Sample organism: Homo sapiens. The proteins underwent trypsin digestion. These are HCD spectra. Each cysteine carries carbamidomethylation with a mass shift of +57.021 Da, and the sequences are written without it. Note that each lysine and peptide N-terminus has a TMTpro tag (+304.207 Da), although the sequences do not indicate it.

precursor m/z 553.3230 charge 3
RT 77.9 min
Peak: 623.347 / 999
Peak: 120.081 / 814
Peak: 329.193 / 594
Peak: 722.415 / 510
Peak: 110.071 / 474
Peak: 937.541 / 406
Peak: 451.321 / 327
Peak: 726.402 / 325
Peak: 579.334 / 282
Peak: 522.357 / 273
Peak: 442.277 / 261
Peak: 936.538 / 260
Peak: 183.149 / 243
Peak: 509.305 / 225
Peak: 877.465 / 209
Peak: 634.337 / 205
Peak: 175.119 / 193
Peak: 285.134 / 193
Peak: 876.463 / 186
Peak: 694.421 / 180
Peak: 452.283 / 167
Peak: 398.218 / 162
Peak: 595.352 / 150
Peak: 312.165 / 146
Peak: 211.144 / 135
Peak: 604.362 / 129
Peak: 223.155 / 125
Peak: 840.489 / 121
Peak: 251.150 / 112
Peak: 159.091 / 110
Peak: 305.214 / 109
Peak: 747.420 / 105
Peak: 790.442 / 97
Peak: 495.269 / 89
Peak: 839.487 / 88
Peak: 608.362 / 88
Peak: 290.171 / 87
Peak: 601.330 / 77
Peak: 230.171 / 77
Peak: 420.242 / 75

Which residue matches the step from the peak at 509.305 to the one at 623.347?
Observed difference: 114.042. Matching residue: asparagine (N). Residue mass: 114.043.

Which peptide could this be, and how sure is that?
FGNVPIFHIPGR
Estimated probability: 0.99

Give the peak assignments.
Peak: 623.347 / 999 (b3)
Peak: 120.081 / 814 (immonium F)
Peak: 329.193 / 594 (y3)
Peak: 722.415 / 510 (b4)
Peak: 110.071 / 474 (immonium H)
Peak: 937.541 / 406 (n/a)
Peak: 451.321 / 327 (n/a)
Peak: 726.402 / 325 (y6)
Peak: 579.334 / 282 (y5)
Peak: 522.357 / 273 (n/a)
Peak: 442.277 / 261 (y4)
Peak: 936.538 / 260 (y8)
Peak: 183.149 / 243 (internal-PI-CO)
Peak: 509.305 / 225 (b2)
Peak: 877.465 / 209 (n/a)
Peak: 634.337 / 205 (n/a)
Peak: 175.119 / 193 (y1)
Peak: 285.134 / 193 (internal-FH)
Peak: 876.463 / 186 (n/a)
Peak: 694.421 / 180 (a4)
Peak: 452.283 / 167 (b1)
Peak: 398.218 / 162 (internal-IFH)
Peak: 595.352 / 150 (a3)
Peak: 312.165 / 146 (y3-NH3)
Peak: 211.144 / 135 (internal-PI)
Peak: 604.362 / 129 (n/a)
Peak: 223.155 / 125 (internal-HI-CO)
Peak: 840.489 / 121 (n/a)
Peak: 251.150 / 112 (internal-HI)
Peak: 159.091 / 110 (n/a)
Peak: 305.214 / 109 (tag ion)
Peak: 747.420 / 105 (n/a)
Peak: 790.442 / 97 (n/a)
Peak: 495.269 / 89 (internal-PIFH)
Peak: 839.487 / 88 (y7)
Peak: 608.362 / 88 (n/a)
Peak: 290.171 / 87 (y5++)
Peak: 601.330 / 77 (n/a)
Peak: 230.171 / 77 (n/a)
Peak: 420.242 / 75 (n/a)

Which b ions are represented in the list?
b1, b2, b3 and b4.

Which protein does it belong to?
Pre-mRNA-splicing factor ATP-dependent RNA helicase PRP16 (DHX38, Q92620), residues 696 to 707.